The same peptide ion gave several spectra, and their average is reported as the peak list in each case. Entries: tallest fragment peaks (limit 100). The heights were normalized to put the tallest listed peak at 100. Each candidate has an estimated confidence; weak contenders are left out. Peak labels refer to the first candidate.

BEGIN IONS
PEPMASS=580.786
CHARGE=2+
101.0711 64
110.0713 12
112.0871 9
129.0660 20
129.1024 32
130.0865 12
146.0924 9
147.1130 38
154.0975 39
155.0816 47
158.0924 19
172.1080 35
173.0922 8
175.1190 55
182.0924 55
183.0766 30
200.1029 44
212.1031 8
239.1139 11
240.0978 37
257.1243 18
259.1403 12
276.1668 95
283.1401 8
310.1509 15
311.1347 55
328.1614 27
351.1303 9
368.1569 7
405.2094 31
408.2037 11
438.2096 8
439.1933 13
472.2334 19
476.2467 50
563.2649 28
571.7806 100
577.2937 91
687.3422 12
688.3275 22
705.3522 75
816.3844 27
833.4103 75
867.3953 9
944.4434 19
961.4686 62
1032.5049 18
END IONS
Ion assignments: 175.1190: y1 +R, 276.1668: y2 +T, 405.2094: y3 +E, 476.2467: y4 +A, 577.2937: y5 +T, 705.3522: y6 +Q, 833.4103: y7 +Q, 961.4686: y8 +Q, 1032.5049: y9 +A, 200.1029: b2 +QA, 328.1614: b3 +Q, 158.0924: y1-NH3, 259.1403: y2-NH3, 687.3422: y6-H2O, 688.3275: y6-NH3, 816.3844: y7-NH3, 408.2037: y7-H2O^2, 944.4434: y8-NH3, 472.2334: y8-H2O^2, 182.0924: b2-H2O, 183.0766: b2-NH3, 310.1509: b3-H2O, 311.1347: b3-NH3, 438.2096: b4-H2O, 439.1933: b4-NH3, 867.3953: b8-H2O, 101.0711: a1, 172.1080: a2, 571.7806: precursor-H2O^2, 155.0816: int TA-H2O, 173.0922: int TA, 257.1243: int QQ, 112.0871: Imm-R-NH3
Call: QAQQQTAETR - very strong, 99%
Molecular formula: C45H77N17O19
Calculated mass: 1159.5582 Da
Share of listed intensity explained: 82%
Organism: Escherichia coli
Stretches of unproven order: none

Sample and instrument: Origin (species): Escherichia coli. How were the ions fragmented? By HCD.